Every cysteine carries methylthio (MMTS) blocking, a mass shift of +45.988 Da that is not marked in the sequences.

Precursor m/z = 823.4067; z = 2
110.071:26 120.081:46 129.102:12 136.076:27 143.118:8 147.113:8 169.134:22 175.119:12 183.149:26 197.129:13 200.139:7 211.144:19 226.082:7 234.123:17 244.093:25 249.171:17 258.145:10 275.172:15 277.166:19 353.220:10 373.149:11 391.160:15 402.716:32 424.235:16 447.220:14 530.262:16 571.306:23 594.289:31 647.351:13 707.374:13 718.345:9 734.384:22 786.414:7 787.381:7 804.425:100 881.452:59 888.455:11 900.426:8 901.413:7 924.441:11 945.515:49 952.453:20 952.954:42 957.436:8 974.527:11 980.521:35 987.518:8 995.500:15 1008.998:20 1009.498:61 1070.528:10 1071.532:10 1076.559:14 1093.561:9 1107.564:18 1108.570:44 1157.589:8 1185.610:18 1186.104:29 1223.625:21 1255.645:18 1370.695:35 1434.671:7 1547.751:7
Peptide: ENFFQVFSPVFER (confident, 99%)
PTMs: none
Theoretical neutral mass: 1644.7936 Da
Mass error: +3.2 ppm
Intensity explained: 24%
Bond coverage: 8 of 12
Residues whose order the peaks leave open: E1-N2, P9-E12
Peaks accounted for:
- 175.119: y1
- 647.351: y5
- 734.384: y6
- 881.452: y7
- 980.521: y8
- 1108.570: y9
- 1255.645: y10
- 244.093: b2
- 391.160: b3
- 226.082: b2-18
- 373.149: b3-18
- 120.081: imm(F)

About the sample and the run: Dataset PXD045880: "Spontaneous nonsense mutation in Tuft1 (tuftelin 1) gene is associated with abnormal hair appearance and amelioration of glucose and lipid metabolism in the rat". The sample comes from Rattus norvegicus. Digestion protease: trypsin. MS/MS on Orbitrap Exploris 480, fragmentation by HCD.